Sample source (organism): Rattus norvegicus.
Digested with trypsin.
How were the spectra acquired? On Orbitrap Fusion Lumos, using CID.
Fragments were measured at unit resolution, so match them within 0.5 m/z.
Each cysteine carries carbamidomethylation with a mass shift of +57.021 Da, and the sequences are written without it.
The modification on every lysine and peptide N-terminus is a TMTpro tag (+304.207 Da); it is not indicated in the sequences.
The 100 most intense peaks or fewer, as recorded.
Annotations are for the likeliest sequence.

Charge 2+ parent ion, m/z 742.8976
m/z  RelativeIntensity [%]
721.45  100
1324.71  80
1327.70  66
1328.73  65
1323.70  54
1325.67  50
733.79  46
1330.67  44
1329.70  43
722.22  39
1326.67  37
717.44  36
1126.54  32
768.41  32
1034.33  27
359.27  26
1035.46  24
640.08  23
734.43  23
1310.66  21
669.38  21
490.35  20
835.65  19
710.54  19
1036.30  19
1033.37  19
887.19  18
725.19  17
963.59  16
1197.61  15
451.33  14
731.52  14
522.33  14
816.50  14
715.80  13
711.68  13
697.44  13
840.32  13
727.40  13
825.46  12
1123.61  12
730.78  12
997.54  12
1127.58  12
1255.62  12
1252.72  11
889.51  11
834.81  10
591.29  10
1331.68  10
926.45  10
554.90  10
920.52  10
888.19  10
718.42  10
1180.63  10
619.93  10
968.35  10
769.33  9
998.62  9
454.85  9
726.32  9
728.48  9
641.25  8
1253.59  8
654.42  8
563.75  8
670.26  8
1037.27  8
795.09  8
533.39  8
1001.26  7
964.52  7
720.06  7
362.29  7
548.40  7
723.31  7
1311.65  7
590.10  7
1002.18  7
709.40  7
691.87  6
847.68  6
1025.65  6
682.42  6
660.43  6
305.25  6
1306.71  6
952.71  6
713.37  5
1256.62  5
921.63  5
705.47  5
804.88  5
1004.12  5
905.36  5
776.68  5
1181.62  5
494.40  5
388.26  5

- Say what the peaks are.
  359.27,y3
362.29,b1
494.40,a2
522.33,b2
660.43,y6
669.38,b3
670.26,b3 13C
717.44,y7
718.42,y7 13C
733.79,prec-H2O(2+)
768.41,b4
769.33,b4 13C
816.50,y8
825.46,b5
926.45,b6
963.59,y9
964.52,y9 13C
997.54,b7
998.62,b7 13C
1123.61,y10
1126.54,b8
1127.58,b8 13C
1197.61,b9
1310.66,b10
1311.65,b10 13C

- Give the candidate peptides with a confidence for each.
  GCFVGTAEALR 99%

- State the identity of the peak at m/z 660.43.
  The ion y6 gives the peak at m/z 660.43; it corresponds to the last 6 residues (TAEALR), charge 1+.

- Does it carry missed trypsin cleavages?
  It has none.

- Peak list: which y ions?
  y3, y6, y7, y8, y9 and y10.